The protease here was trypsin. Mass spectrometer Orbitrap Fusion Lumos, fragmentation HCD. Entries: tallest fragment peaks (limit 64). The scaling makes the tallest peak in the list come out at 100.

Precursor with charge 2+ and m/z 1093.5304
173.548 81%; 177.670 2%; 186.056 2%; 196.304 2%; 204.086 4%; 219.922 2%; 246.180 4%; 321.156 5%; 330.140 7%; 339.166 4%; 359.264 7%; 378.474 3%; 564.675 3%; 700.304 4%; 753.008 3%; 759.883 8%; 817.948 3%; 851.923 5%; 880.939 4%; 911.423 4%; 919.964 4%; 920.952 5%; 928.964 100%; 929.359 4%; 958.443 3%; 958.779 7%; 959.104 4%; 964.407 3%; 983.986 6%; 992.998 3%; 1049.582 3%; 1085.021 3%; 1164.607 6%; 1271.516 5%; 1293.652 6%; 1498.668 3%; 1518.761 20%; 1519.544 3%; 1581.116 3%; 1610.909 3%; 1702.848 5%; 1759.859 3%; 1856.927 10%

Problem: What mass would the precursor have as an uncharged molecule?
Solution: Mass (neutral) 2185.046 Da, computed as (m/z − 1.00728) × 2.

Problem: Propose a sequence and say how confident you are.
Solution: SNQPGPSPQEDMANFQVLVK, secure, 99%

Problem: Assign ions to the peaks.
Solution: 246.180 [y2], 330.140 [b3], 339.166 [internal-PGPS], 359.264 [y3], 759.883 [y13++], 851.923 [y15++], 919.964 [y17-H2O++], 928.964 [y17++], 983.986 [y18-H2O++], 992.998 [y18++], 1049.582 [y9], 1085.021 [prec-NH3++], 1164.607 [y10], 1293.652 [y11], 1518.761 [y13], 1702.848 [y15], 1759.859 [y16], 1856.927 [y17]

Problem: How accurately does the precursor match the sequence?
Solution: Error -0.5 ppm vs. calculated m/z 1093.5310.

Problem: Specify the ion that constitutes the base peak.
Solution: The peak at m/z 928.964 is the ion y17++, which here means the last 17 residues (PGPSPQEDMANFQVLVK), charge 2+.

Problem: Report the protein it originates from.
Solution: Solute carrier family 15 member 3 (Slc15a3, Q8BPX9), residues 294 to 313.

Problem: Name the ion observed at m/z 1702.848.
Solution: The peak at m/z 1702.848 is the ion y15, which here means the last 15 residues (PSPQEDMANFQVLVK), charge 1+.